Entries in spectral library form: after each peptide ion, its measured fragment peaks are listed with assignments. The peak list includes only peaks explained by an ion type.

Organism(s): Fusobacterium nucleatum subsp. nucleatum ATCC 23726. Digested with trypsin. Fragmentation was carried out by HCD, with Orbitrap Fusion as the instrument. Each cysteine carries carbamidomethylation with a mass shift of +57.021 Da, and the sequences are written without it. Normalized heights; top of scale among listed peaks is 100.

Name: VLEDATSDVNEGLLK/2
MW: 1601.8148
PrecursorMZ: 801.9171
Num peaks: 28
147.113 24 y1
185.165 100 a2
213.160 54 b2
215.139 13 internal LE-CO
243.134 16 internal LE
244.093 7 internal NE
245.077 13 internal ED
260.197 19 y2
301.115 7 internal NEG
316.115 11 internal EDA
342.203 6 b3
358.162 21 internal LED
373.282 8 y3
414.200 7 internal NEGL
429.199 7 internal LEDA
429.236 7 a4
430.303 29 y4
457.230 6 b4
559.346 16 y5
673.389 28 y6
772.458 23 y7
887.485 19 y8
974.518 38 y9
1075.565 39 y10
1146.602 19 y11
1261.629 21 y12
1372.660 6 y13-H2O
1390.674 15 y13
Conf.: confident, 99%